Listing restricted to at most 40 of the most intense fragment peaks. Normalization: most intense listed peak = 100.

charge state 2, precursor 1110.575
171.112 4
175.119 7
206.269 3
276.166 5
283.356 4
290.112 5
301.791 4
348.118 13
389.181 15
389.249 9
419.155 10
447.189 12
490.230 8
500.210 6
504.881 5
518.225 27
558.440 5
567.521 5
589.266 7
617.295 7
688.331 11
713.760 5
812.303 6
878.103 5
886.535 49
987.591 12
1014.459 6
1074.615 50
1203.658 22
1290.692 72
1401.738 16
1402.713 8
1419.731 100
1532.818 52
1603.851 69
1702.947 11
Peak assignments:
y1: 175.12
y2: 276.17
y3: 389.25
y8: 886.54
y9: 987.59
y10: 1074.62
y11: 1203.66
y12: 1290.69
y13: 1419.73
y14: 1532.82
y15: 1603.85
b2: 171.11
b3: 389.18
b4: 518.23
b5: 617.30
b6: 688.33
y13-NH3: 1402.71
b4-H2O: 500.21
a4: 490.23
AW(+31.99) internal: 290.11
W(+31.99)E internal: 348.12
AW(+31.99)E internal: 419.16
W(+31.99)EV internal: 447.19
Putative IDs:
* VAW(+31.99)EVALESESTPTSLVLTR 90%
Mods: dioxidation on W3; Intensity explained: 88%; Cleavages seen: 14 of 19; Protein's organism: Staphylococcus aureus; Neutral mass: 2219.135 Da

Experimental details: The sample analysed here came from Staphylococcus aureus. The peptides result from digestion with trypsin. The peptides were measured on Orbitrap Fusion Lumos.